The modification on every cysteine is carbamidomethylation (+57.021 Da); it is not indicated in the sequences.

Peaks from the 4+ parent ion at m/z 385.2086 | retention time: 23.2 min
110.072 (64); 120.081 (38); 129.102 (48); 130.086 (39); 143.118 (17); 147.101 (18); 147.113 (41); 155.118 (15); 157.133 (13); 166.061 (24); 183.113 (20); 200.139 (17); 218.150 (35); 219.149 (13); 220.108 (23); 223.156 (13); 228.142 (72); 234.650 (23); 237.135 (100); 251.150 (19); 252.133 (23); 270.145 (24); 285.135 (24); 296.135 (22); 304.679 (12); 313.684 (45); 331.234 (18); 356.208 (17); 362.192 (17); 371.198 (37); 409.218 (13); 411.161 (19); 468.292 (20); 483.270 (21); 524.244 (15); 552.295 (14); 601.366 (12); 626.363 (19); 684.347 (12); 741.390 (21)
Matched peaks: y1 147.113, y2 218.150, y3 331.234, y4 468.292, y4^2 234.650, y6 626.363, y6^2 313.684, y7 741.390, y7^2 371.198, b2 237.135, b4 483.270, b6 684.347, y1-18 129.102, y1-17 130.086, y2-18 200.139, y6-18^2 304.679, y7-18^2 362.192, b5-18 552.295, a3 356.208, internal-HI-28 223.156, internal-HI 251.150, internal-HF 285.135, internal-GTH 296.135, internal-GTHI 409.218, internal-DGTH 411.161, immonium H 110.072, immonium F 120.081
Top hit: VHFVSNIDGTHIAK
Assignment confidence: 99%
Modifications: none | Molecular formula: C69H108N20O20 | Precursor error: +0.3 ppm | Cleavages seen: 9 of 13 | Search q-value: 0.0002 | Source protein: Glucose-6-phosphate isomerase (LOC106587569, A0A1S3PV75) | Location: 180-193 | Precursor neutral mass: 1536.805 Da | Order taken from the database: V1-H2, F3-V4, S5-N6, G9-T10

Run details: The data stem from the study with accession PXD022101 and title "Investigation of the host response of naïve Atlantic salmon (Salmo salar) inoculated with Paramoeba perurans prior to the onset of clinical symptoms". Organism of origin: Salmo salar. Sample details: material: blood serum. The proteins underwent trypsin digestion. The peptide ions were fragmented by HCD; the mass spectrometer was Q Exactive.